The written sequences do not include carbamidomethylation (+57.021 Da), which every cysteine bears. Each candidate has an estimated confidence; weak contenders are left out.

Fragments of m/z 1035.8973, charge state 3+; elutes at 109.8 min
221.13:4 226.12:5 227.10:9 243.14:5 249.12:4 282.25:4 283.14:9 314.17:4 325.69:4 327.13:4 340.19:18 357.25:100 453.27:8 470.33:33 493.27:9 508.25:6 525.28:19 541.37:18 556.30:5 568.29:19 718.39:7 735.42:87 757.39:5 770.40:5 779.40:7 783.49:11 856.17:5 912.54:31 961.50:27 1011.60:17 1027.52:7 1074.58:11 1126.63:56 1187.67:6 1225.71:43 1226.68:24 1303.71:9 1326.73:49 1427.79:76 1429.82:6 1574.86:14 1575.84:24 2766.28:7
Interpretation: KNPNAPIPELLDQTFTTVDVELEALPLK, 0.99
Calculated mass: 3104.6645 Da; Intensity explained: 84%; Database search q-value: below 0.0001; Protein match: PPM-type phosphatase domain-containing protein (SMACR_12795, A0A8S8ZX56); Location: 259-286; Protein's organism: Sordaria macrospora
Matched peaks:
221.13 4 int(TF-CO)
226.12 5 b2-NH3
227.10 9 int(PE)
243.14 5 b2
249.12 4 int(TF)
282.25 4 ?
283.14 9 int(PNA)
314.17 4 ?
325.69 4 ?
327.13 4 ?
340.19 18 int(IPE)
357.25 100 y3
453.27 8 ?
470.33 33 y4
493.27 9 int(PNAPI)
508.25 6 b5-NH3
525.28 19 b5
541.37 18 y5
556.30 5 ?
568.29 19 int(PELLD)
718.39 7 b7-NH3
735.42 87 b7
757.39 5 ?
770.40 5 ?
779.40 7 ?
783.49 11 y7
856.17 5 ?
912.54 31 y8
961.50 27 b9
1011.60 17 y9
1027.52 7 ?
1074.58 11 b10
1126.63 56 y10
1187.67 6 b11
1225.71 43 y11
1226.68 24 ?
1303.71 9 ?
1326.73 49 y12
1427.79 76 y13
1429.82 6 ?
1574.86 14 y14
1575.84 24 ?
2766.28 7 ?

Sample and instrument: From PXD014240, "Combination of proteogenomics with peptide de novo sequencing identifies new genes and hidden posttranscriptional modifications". The specimen is from Sordaria macrospora. Sample conditions: strain: R19027 (wild type); genotype: wild type; genome: PRJNA391581; material: mycelium; time: 7 days; medium: BMM liquid medium; method: trypsin digestion, pH 8. Proteolytic enzyme: trypsin.